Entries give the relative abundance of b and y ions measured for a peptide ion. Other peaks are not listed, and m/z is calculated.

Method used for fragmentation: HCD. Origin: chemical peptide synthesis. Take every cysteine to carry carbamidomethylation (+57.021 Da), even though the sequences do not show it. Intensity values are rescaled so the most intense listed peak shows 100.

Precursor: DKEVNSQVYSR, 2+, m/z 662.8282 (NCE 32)
175.12=7 y(1)
244.13=35 b(2)
262.15=12 y(2)
373.17=47 b(3)
425.21=21 y(3)
427.21=1 y(7)++
450.72=1 b(8)++
472.24=23 b(4)
524.28=13 y(4)
541.27=3 y(9)++
586.28=4 b(5)
605.31=27 y(10)++
652.34=16 y(5)
673.32=2 b(6)
739.37=41 y(6)
801.37=2 b(7)
853.42=100 y(7)
900.44=3 b(8)
952.48=80 y(8)
1063.51=8 b(9)
1081.53=81 y(9)

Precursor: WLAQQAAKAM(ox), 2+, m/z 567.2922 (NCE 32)
166.05=26 y(1)
237.09=27 y(2)
300.17=100 b(2)
318.16=2 y(6)++
365.19=60 y(3)
371.21=35 b(3)
417.71=3 y(8)++
436.22=51 y(4)
474.25=2 y(9)++
484.77=1 b(9)++
499.27=7 b(4)
507.26=69 y(5)
627.32=3 b(5)
635.32=40 y(6)
698.36=2 b(6)
763.38=21 y(7)
769.40=2 b(7)
834.41=92 y(8)
897.49=1 b(8)
947.50=18 y(9)
968.53=2 b(9)

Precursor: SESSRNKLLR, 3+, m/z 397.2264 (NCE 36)
175.12=93 y(1)
217.08=12 b(2)
288.20=25 y(2)
400.27=3 y(6)++
401.29=20 y(3)
443.78=4 y(7)++
487.30=100 y(8)++
529.38=10 y(4)
551.82=14 y(9)++
643.42=11 y(5)

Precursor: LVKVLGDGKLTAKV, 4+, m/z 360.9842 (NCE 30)
118.09=49 y(1)
213.16=71 b(2)
246.18=74 y(2)
317.22=35 y(3)
341.25=27 b(3)
358.74=79 y(7)++
410.26=32 y(12)+++
416.25=16 y(8)++
418.27=74 y(4)
440.32=53 b(4)
443.28=23 y(13)+++
444.76=77 y(9)++
501.30=100 y(10)++
531.35=68 y(5)
550.84=54 y(11)++
614.88=38 y(12)++
716.47=22 y(7)
831.49=11 y(8)
888.51=85 y(9)
1001.60=31 y(10)

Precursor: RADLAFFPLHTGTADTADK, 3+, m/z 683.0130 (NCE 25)
147.11=16 y(1)
262.14=10 y(2)
333.18=3 y(3)
343.17=9 b(3)
411.22=8 b(7)++
434.22=24 y(4)
456.26=1 b(4)
459.75=10 b(8)++
508.74=43 y(10)++
527.29=5 b(5)
549.25=2 y(5)
584.82=33 b(10)++
613.80=32 y(12)++
620.29=3 y(6)
635.34=29 b(11)++
663.85=3 b(12)++
674.36=30 b(6)
687.34=5 y(13)++
714.38=4 b(13)++
721.34=3 y(7)
749.89=3 b(14)++
760.87=1 y(14)++
778.36=29 y(8)
796.39=1 y(15)++
807.41=32 b(15)++
821.43=51 b(7)
852.93=7 y(16)++
857.93=3 b(16)++
879.41=49 y(9)
893.45=8 b(17)++
945.97=100 y(18)++
950.96=20 b(18)++
1016.46=20 y(10)
1031.57=36 b(9)
1129.55=5 y(11)
1168.63=1 b(10)
1226.60=9 y(12)

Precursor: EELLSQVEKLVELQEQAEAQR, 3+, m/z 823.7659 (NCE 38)
175.12=32 y(1)
259.09=100 b(2)
372.18=16 b(3)
374.21=19 y(3)
503.26=12 y(4)
574.29=17 y(5)
702.35=22 y(6)
707.37=14 y(12)++
831.40=29 y(7)
959.45=19 y(8)
1072.54=20 y(9)
1201.58=19 y(10)
1300.65=14 y(11)
1413.73=10 y(12)

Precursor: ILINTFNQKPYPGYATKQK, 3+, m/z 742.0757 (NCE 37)
147.11=12 y(1)
227.18=100 b(2)
275.17=18 y(2)
403.27=17 y(3)
446.75=5 y(8)++
504.31=16 y(4)
575.35=15 y(5)
576.81=3 y(10)++
738.41=8 y(6)
795.44=11 y(7)
835.44=3 y(14)++
892.49=81 y(8)
1055.55=11 y(9)
1152.60=65 y(10)
1280.70=10 y(11)

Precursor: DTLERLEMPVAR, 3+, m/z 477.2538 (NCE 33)
175.12=12 y(1)
217.08=12 b(2)
221.64=16 y(4)++
246.16=5 y(2)
287.16=1 y(5)++
308.16=1 b(5)++
330.17=1 b(3)
345.22=10 y(3)
408.23=1 y(7)++
429.22=1 b(7)++
442.28=57 y(4)
459.21=1 b(4)
486.28=12 y(8)++
550.80=40 y(9)++
573.32=13 y(5)
607.34=100 y(10)++
615.31=5 b(5)
657.86=4 y(11)++
702.36=4 y(6)
728.39=3 b(6)
815.44=4 y(7)
857.44=17 b(7)
988.48=3 b(8)

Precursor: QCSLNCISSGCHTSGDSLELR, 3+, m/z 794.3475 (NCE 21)
175.12=6 y(1)
288.20=9 y(2)
289.10=18 b(2)
557.78=6 y(10)++
603.26=7 b(5)
617.36=6 y(5)
666.30=22 y(12)++
709.82=28 y(13)++
753.34=100 y(14)++
809.88=36 y(15)++
889.89=60 y(16)++
946.91=76 y(17)++
1003.46=19 y(18)++
1046.97=59 y(19)++
1126.99=5 y(20)++

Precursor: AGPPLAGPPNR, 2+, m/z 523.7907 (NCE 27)
129.07=1 b(2)
175.12=1 y(1)
226.12=4 b(3)
289.16=1 y(2)
323.17=1 b(4)
386.21=1 y(3)
411.24=6 y(8)++
436.26=5 b(5)
459.76=100 y(9)++
483.27=7 y(4)
488.27=3 y(10)++
507.29=7 b(6)
540.29=17 y(5)
564.31=3 b(7)
611.33=11 y(6)
661.37=1 b(8)
724.41=5 y(7)
821.46=28 y(8)
918.52=1 y(9)

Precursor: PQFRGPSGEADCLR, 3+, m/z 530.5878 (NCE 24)
175.12=2 y(1)
226.12=21 b(2)
317.65=3 y(5)++
385.70=4 b(7)++
414.21=1 b(8)++
448.23=12 y(3)
478.73=19 b(9)++
514.25=7 b(10)++
563.26=12 y(4)
571.76=10 b(11)++
609.29=7 y(11)++
634.30=16 y(5)
651.78=1 b(12)++
682.82=100 y(12)++
746.85=73 y(13)++
763.34=3 y(6)
770.39=2 b(7)
820.36=5 y(7)
907.39=4 y(8)
956.46=2 b(9)

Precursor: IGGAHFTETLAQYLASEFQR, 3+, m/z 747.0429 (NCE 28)
171.11=4 b(2)
175.12=8 y(1)
303.18=4 y(2)
450.25=17 y(3)
457.72=11 b(9)++
514.26=10 b(10)++
549.78=19 b(11)++
579.29=15 y(4)
613.81=42 b(12)++
666.32=51 y(5)
695.34=34 b(13)++
737.36=100 y(6)
751.89=6 b(14)++
850.44=49 y(7)
914.44=16 b(9)
1013.51=33 y(8)
1027.52=13 b(10)
1098.56=18 b(11)
1141.56=9 y(9)
1226.62=21 b(12)
1389.68=7 b(13)

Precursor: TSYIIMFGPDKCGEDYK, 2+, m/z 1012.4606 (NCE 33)
147.11=15 y(1)
189.09=10 b(2)
310.18=46 y(2)
352.15=100 b(3)
425.20=10 y(3)
465.23=73 b(4)
554.25=2 y(4)
556.24=1 y(9)++
578.32=22 b(5)
584.75=5 y(10)++
611.27=11 y(5)
658.28=6 y(11)++
709.36=6 b(6)
723.81=10 y(12)++
771.30=23 y(6)
780.35=9 y(13)++
836.89=4 y(14)++
899.39=31 y(7)
918.42=3 y(15)++
1014.42=4 y(8)
1111.47=28 y(9)
1168.49=60 y(10)
1315.56=40 y(11)
1446.60=29 y(12)
1559.69=14 y(13)
1714.75=4 b(15)

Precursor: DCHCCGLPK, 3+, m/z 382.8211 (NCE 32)
147.11=30 y(1)
244.17=100 y(2)
357.25=6 y(3)
414.27=13 y(4)
436.20=9 y(7)++
573.15=5 b(4)
574.30=4 y(5)
734.33=5 y(6)
790.21=6 b(6)